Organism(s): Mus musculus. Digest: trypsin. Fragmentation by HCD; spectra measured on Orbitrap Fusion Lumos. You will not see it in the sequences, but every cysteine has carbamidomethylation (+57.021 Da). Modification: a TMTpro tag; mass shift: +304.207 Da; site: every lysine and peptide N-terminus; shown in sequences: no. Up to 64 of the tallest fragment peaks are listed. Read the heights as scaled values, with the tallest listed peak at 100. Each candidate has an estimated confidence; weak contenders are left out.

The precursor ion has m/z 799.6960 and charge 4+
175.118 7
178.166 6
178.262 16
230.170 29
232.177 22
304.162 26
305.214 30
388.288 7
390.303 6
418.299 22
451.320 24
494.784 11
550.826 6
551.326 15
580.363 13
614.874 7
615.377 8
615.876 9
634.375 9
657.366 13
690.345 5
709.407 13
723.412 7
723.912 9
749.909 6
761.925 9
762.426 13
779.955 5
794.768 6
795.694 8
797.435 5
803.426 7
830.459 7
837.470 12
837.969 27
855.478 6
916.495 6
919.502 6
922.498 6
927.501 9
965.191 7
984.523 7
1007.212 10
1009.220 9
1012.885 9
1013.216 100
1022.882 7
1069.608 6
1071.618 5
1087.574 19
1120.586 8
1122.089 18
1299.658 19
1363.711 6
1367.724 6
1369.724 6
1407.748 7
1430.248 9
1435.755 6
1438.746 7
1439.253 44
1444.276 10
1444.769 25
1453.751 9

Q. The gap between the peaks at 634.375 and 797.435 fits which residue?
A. Spacing 163.060 -> tyrosine (Y), residue mass 163.063.

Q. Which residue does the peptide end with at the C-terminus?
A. Residue: lysine (K).

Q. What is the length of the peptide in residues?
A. 16 residues.

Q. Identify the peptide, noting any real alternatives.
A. LSEYKSELDYMSKEEK
Assignment confidence: 99%

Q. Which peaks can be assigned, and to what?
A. 305.21: tag ion | 390.30: a(1) | 418.30: b(1) | 451.32: y(1) | 580.36: y(2) | 614.87: y(5)++ | 615.38: b(5)++ | 615.88: b(5)++ isotope | 634.38: b(3) | 709.41: y(3) | 723.41: b(7)++ | 723.91: b(7)++ isotope | 761.93: y(7)++ | 762.43: y(7)++ isotope | 779.96: b(8)++ | 797.44: b(4) | 837.47: b(9)++ | 984.52: b(11)++

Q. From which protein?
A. Titin (Ttn, A2ASS6), residues 34004 to 34019.

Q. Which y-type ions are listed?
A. y1, y2, y3, y5 and y7.

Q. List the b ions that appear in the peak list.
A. b1, b3, b4, b5, b7, b8, b9 and b11.

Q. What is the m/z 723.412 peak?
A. m/z 723.412 = b(7)++; the first 7 residues (LSEYKSE), charge 2+.